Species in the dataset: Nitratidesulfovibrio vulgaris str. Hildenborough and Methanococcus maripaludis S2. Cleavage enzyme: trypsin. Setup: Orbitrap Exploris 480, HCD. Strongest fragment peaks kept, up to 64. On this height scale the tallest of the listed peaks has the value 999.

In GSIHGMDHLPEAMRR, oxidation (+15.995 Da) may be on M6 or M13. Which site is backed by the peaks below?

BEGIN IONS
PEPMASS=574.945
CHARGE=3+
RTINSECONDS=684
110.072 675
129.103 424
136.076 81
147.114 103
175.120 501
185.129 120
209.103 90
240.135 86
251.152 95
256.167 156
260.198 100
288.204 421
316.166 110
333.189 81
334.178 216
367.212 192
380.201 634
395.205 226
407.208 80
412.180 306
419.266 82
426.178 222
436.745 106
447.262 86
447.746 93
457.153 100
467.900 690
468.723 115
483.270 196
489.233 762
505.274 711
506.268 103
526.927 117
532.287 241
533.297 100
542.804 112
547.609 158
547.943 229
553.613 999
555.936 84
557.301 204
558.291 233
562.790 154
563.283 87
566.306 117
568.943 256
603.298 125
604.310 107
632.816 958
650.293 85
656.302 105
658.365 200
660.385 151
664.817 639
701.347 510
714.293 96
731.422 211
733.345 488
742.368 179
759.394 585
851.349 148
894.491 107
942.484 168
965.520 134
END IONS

When tested against y6^2 at 380.201, y8^2 at 505.274 and y6 at 759.394, the placement at M6 holds and the placement at M13 does not. The modification lies on M6, hence GSIHGM[Oxidation]DHLPEAMRR.

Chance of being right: 99%
Ion assignments: Imm-H = 110.07; y1 = 175.12; b3-H2O = 240.14; a4 = 367.21; y6^2 = 380.20; b4 = 395.21; b8^2 = 426.18; y7^2 = 436.75; int(HGM[Oxidation]D) = 457.15; y12^3 = 489.23; y8^2 = 505.27; y13^3 = 526.93; y4 = 533.30; prec-CH4SO^3 = 553.61; y14^3 = 555.94; y9^2 = 562.79; prec-H2O^3 = 568.94; y11-CH4SO^2 = 632.82; b7-CH4SO = 650.29; y11-NH3^2 = 656.30; y11^2 = 664.82; y12-CH4SO^2 = 701.35; b7 = 714.29; y12^2 = 733.35; y6-NH3 = 742.37; y6 = 759.39; b8 = 851.35